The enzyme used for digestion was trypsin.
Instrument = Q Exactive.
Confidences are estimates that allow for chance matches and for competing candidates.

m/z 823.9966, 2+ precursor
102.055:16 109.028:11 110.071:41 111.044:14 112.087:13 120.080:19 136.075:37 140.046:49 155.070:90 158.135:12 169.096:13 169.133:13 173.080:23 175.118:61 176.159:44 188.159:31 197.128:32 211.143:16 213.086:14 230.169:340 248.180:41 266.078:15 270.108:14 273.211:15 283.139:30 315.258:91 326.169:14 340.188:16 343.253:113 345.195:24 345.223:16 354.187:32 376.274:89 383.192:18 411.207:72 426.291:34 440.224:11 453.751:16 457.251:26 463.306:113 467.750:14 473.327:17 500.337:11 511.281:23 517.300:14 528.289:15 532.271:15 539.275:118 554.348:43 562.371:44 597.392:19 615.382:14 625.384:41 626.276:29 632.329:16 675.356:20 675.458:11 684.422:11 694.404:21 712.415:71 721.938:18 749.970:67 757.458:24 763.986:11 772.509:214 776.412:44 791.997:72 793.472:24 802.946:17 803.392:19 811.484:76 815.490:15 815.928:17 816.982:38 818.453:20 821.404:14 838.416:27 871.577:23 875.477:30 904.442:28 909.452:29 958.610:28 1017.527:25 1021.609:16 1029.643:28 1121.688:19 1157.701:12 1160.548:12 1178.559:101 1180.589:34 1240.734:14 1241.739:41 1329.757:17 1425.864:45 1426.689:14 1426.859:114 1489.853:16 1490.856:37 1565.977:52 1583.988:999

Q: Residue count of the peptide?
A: A total of 11 residues.

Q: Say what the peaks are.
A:
y1: 376.274
y2: 463.306
y3: 562.371
y4: 675.458
y5: 772.509
y6: 871.577
y7: 958.610
y8: 1029.643
y9: 1157.701
b1: 343.253
b5: 776.412
b6: 875.477
y10-CH4SO: 1240.734
b2-CH4SO: 426.291
b3-CH4SO: 554.348
b4-CH4SO: 625.384
b5-CH4SO: 712.415
b6-CH4SO: 811.484
a1: 315.258
parent-CH4SO 2+: 791.997
parent-NH3 2+: 815.490
intact tag: 230.169

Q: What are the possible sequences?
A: {"[TMT6plex]-LM[Oxidation]QASVPLVSK[TMT6plex]": 0.99}

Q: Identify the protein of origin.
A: Peptidase S1 domain-containing protein (NEMVEDRAFT_v1g85362, A7RKX5), residues 148 to 158.

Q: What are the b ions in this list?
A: b1, b5 and b6.